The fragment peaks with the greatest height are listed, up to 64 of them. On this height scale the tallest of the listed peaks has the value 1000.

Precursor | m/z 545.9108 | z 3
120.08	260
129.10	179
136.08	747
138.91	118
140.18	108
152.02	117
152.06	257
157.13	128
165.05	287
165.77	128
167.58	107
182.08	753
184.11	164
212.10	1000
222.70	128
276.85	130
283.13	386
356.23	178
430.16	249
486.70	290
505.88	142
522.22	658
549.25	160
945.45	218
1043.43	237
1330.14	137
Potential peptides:
* ARHDS[+79.9663]PDLAPNVTY, 0.90
Theoretical neutral mass: 1634.7090 Da | Precursor error: +1.0 ppm | Intensity explained: 67% | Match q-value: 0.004 | Protein: BUD13 homolog (BUD13, Q9BRD0) | Stretches of unproven order: A1-D7, P10-V12
Peak labels:
182.08 y1
283.13 y2
430.16 b7 2+
486.70 b8 2+
1043.43 b9
522.22 b9 2+
549.25 b5-H3PO4
945.45 b9-H3PO4
184.11 PN-CO internal
212.10 PN internal
136.08 Y immonium

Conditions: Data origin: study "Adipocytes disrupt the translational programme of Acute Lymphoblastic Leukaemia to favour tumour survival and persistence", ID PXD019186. The sample is from Homo sapiens. Sample details: strain: Nalm-6; material: leukaemia cells isolated from co-culture; health: acute lymphoblastic leukaemia; medium: RPMI 1640 with 10% FBS; extract: phosphopeptides (TiO2 enrichment). Proteolysis: trypsin. Data were collected with HCD fragmentation on Q Exactive.